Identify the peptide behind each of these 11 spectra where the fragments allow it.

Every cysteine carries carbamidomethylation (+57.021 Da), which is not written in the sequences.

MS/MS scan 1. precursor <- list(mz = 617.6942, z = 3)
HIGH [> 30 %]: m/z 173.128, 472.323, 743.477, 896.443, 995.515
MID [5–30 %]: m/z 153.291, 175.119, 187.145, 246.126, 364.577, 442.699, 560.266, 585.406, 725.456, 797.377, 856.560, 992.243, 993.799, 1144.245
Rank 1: SLSAAHTEVVIGTIAILR
Confidence in the match: 0.90
Other possibilities: none
Peak assignments:
mz,ion
173.128,a2
175.119,y1
472.323,y4
585.406,y5
743.477,y7
797.377,b8
856.560,y8
896.443,b9
995.515,b10

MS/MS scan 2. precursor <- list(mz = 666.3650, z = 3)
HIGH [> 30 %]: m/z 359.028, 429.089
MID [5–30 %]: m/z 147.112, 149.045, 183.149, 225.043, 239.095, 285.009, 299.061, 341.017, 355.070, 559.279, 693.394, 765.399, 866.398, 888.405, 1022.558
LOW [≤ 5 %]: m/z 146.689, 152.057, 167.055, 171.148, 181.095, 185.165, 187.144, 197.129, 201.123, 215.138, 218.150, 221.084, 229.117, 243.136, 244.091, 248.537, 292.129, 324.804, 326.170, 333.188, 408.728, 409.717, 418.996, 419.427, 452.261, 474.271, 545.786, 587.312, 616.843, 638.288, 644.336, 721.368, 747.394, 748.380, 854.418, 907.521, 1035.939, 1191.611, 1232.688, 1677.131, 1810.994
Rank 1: VVDRHGTPIDTLAQYLAK
Confidence in the match: 0.90
Other possibilities: none
Peak assignments:
mz,ion
147.112,y1
171.148,a2
201.123,y2-NH3
218.150,y2
452.261,b4-H2O
545.786,b10++
616.843,y11++
644.336,b12-NH3++
693.394,y6
747.394,b7-H2O
748.380,b7-NH3
765.399,b7
907.521,y8
1022.558,y9
1191.611,b11
1232.688,y11

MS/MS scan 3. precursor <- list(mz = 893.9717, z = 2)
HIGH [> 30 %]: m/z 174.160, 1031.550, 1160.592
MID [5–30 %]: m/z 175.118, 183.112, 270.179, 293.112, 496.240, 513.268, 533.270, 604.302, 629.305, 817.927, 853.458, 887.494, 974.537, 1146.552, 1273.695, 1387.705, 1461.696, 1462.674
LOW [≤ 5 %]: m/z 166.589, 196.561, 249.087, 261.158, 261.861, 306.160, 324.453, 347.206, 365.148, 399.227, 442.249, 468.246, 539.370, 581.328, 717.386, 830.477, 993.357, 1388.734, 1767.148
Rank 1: LLETAIDM[+15.9949]KENIPQR
Confidence in the match: 0.85
Other possibilities: none
Peak assignments:
mz,ion
175.118,y1
629.305,b11-NH3++
1031.550,b9
1146.552,y9
1160.592,b10
1387.705,b12

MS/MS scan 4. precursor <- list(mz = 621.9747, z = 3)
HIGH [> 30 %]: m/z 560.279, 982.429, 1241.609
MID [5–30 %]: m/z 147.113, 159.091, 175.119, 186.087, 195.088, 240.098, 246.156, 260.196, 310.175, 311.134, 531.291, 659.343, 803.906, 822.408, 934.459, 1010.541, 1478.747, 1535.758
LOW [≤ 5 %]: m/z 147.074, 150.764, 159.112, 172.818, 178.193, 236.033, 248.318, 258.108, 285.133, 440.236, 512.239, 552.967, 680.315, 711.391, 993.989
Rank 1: EQAGPSFHGEIASIHQR
Confidence in the match: 0.90
Other possibilities: none
Peak assignments:
mz,ion
175.119,y1
240.098,b2-H2O
258.108,b2
311.134,b3-H2O
440.236,y3
711.391,y6
803.906,y15++
1010.541,y9
1478.747,y13
1535.758,y14

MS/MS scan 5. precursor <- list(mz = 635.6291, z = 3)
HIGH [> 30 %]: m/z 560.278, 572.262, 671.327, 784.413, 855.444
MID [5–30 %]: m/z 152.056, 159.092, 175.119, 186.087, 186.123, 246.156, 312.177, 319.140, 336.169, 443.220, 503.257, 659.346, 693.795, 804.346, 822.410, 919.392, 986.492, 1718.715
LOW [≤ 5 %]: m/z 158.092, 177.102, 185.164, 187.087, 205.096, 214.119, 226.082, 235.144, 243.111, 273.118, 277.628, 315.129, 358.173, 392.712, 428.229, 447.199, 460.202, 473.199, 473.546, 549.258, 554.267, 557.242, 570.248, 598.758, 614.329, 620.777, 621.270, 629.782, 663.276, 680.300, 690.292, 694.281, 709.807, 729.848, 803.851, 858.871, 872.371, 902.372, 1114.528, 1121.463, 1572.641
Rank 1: FGNQTDQQMALVEMHR
Confidence in the match: 0.99
Other possibilities: none
Peak assignments:
mz,ion
158.092,y1-NH3
175.119,y1
177.102,a2
187.087,b2-H2O
205.096,b2
243.111,NQ internal
277.628,y4-H2O++
312.177,y2
319.140,b3
336.169,y5++
392.712,y6++
428.229,y7++
443.220,y3
447.199,b4
473.199,QTDQ internal
549.258,y9-NH3++
572.262,y4
663.276,b6
671.327,y5
729.848,y12++
784.413,y6
855.444,y7
902.372,b8-NH3
919.392,b8
986.492,y8
1121.463,b10

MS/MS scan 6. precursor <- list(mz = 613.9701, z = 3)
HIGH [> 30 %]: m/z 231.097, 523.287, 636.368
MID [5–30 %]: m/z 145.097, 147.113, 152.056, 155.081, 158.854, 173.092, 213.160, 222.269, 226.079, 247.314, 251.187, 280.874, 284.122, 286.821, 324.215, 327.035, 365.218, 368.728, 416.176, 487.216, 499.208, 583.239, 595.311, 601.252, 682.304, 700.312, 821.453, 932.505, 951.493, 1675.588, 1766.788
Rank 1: ATEESTVATENAISAFAK
Confidence in the match: 0.90
Other possibilities: none
Peak assignments:
mz,ion
145.097,a2
147.113,y1
155.081,b2-H2O
173.092,b2
231.097,TE internal
284.122,b3-H2O
365.218,y3
416.176,ATEN internal
523.287,y5
601.252,b6-H2O
636.368,y6
700.312,b7-H2O
821.453,y8

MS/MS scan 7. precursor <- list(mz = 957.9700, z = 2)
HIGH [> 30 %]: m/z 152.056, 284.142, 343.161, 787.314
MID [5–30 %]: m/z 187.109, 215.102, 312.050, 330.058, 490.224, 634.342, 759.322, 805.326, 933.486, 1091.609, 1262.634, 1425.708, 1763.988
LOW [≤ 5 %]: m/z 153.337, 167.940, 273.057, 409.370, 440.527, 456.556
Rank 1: DVQFYTEVGEITTDLGK
Confidence in the match: 0.90
Other possibilities: none
Peak assignments:
mz,ion
187.109,a2
215.102,b2
343.161,b3
490.224,b4
634.342,y6
933.486,y9
1262.634,y12
1425.708,y13

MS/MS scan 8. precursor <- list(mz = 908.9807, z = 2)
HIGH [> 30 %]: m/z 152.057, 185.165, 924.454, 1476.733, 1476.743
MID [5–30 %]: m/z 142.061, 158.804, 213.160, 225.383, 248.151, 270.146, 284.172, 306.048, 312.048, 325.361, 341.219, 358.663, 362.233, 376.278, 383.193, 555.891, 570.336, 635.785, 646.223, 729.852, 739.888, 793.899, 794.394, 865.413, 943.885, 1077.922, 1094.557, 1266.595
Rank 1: VIQPLGDGLGPAAENTHK
Confidence in the match: 0.90
Other possibilities: none
Peak assignments:
mz,ion
185.165,a2
213.160,b2
284.172,y2
341.219,b3
383.193,PLGD internal
793.899,y16-H2O++
794.394,y16-NH3++
924.454,y9
1094.557,y11
1476.743,y15

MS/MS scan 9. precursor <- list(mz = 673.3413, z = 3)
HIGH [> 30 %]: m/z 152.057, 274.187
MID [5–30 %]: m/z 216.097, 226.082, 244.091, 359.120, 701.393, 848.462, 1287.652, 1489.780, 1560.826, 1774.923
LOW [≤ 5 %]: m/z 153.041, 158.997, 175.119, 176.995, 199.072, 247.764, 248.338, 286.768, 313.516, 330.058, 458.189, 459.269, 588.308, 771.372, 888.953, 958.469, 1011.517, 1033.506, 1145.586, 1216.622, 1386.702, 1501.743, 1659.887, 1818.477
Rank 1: NEDVAAAFVTFNRPPDVR
Confidence in the match: 0.90
Other possibilities: none
Peak assignments:
mz,ion
175.119,y1
216.097,a2
226.082,b2-H2O
244.091,b2
274.187,y2
359.120,b3
458.189,b4
1489.780,y13
1560.826,y14
1659.887,y15
1774.923,y16

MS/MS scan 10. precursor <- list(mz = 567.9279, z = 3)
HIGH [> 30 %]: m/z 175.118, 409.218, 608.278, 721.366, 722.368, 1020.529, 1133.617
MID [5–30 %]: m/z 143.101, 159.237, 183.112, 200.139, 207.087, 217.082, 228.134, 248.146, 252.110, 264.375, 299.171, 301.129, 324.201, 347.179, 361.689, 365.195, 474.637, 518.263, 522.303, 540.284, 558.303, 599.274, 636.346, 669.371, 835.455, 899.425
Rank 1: YHTQCLDDFLFSR
Confidence in the match: 0.99
Other possibilities: none
Peak assignments:
mz,ion
175.118,y1
301.129,b2
409.218,y3
522.303,y4
669.371,y5
899.425,y7

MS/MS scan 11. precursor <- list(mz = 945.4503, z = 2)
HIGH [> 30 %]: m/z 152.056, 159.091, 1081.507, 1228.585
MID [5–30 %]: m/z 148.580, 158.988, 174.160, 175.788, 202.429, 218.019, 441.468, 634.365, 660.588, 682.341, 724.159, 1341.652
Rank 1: EGGSFALFGENVTGTFEK
Confidence in the match: 0.60
Other possibilities: none
Peak assignments:
mz,ion
682.341,y6
1081.507,y10
1228.585,y11
1341.652,y12

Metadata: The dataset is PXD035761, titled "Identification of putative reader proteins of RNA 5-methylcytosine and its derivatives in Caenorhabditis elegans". Species of origin: Caenorhabditis elegans. The peptides result from digestion with trypsin. For these measurements the instrument was Q Exactive. The software merged each recognised isotope cluster into one peak at charge 1.